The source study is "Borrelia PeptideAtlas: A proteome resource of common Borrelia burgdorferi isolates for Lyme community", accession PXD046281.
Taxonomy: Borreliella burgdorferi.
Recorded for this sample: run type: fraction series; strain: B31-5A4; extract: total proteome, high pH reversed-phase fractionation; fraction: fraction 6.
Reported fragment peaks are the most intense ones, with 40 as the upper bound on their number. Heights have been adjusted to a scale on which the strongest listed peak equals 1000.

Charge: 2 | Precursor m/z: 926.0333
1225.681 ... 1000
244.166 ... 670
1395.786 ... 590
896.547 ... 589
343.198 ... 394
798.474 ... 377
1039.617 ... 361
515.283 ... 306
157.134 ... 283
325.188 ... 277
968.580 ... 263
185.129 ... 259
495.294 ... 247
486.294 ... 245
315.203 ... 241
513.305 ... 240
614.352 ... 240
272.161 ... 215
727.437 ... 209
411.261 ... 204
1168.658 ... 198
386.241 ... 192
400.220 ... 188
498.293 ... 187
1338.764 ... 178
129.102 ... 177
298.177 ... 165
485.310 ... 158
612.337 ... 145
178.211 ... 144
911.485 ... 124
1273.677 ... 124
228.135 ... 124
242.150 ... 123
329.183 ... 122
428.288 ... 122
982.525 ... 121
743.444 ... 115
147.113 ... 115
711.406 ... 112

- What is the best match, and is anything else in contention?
  - AITGLGLGEAK[Acetyl]ALVEAAPK | secure

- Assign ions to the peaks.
  m/z 147.113: y1
m/z 244.166: y2
m/z 315.203: y3
m/z 386.241: y4
m/z 515.283: y5
m/z 614.352: y6
m/z 727.437: y7
m/z 798.474: y8
m/z 968.580: y9
m/z 1039.617: y10
m/z 1168.658: y11
m/z 1225.681: y12
m/z 1338.764: y13
m/z 1395.786: y14
m/z 185.129: b2
m/z 343.198: b4
m/z 513.305: b6
m/z 129.102: y1-18
m/z 298.177: y3-17
m/z 325.188: b4-18
m/z 495.294: b6-18
m/z 157.134: a2
m/z 485.310: a6
m/z 228.135: internal GLG
m/z 242.150: internal AK[Acetyl]
m/z 272.161: internal ITG
m/z 329.183: internal TGLG

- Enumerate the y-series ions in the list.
  y1, y2, y3, y4, y5, y6, y7, y8, y9, y10, y11, y12, y13 and y14.